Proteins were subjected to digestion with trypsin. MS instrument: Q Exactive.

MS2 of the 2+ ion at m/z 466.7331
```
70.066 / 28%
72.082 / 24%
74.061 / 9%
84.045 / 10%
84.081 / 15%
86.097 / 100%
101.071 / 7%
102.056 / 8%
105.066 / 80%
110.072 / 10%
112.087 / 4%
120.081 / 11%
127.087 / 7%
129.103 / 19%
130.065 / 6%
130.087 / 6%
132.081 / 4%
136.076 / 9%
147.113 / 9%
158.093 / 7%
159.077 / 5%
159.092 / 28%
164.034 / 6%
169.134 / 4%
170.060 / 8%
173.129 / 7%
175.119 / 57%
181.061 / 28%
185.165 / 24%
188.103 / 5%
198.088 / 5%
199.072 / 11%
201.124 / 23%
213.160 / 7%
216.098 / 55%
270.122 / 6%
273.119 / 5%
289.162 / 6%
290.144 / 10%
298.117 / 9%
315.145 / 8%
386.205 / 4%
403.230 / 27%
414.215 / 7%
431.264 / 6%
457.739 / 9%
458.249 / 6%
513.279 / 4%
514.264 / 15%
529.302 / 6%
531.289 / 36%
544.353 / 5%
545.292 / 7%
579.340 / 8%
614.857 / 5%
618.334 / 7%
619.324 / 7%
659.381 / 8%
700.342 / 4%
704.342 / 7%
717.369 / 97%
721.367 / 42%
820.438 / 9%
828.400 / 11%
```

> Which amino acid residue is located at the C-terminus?
Arginine, written R.

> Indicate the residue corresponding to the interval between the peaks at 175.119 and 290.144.
Peak-to-peak difference 115.025; matches aspartate (D), residue mass 115.027.

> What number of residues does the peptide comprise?
The peptide is 7 residues long.

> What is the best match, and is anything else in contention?
SQWQLDR, probability 99%

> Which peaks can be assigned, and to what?
| m/z | ion |
|---|---|
| 84.045 | Q-NH3 immonium |
| 86.097 | L/I immonium |
| 101.071 | Q immonium |
| 112.087 | R-NH3 immonium |
| 158.093 | y1-NH3 |
| 159.092 | W immonium |
| 175.119 | y1 |
| 188.103 | a2 |
| 198.088 | b2-H2O |
| 199.072 | b2-NH3 |
| 216.098 | b2 |
| 273.119 | y2-NH3 |
| 290.144 | y2 |
| 315.145 | QW internal |
| 386.205 | y3-NH3 |
| 403.230 | y3 |
| 414.215 | y6-H2O^2 |
| 513.279 | y4-H2O |
| 514.264 | y4-NH3 |
| 531.289 | y4 |
| 700.342 | y5-NH3 |
| 717.369 | y5 |
| 828.400 | y6-NH3 |

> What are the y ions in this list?
y1, y2, y3, y4 and y5.

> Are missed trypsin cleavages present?
Missed cleavages: none.

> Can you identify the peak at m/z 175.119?
m/z: 175.119 | Ion: y1 | Description: the last residue (R), charge 1+

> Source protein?
Glycerol kinase (glpK, A0A118HNT3, Burkholderia ubonensis), residues 461 to 467 (shared; other genes: 1).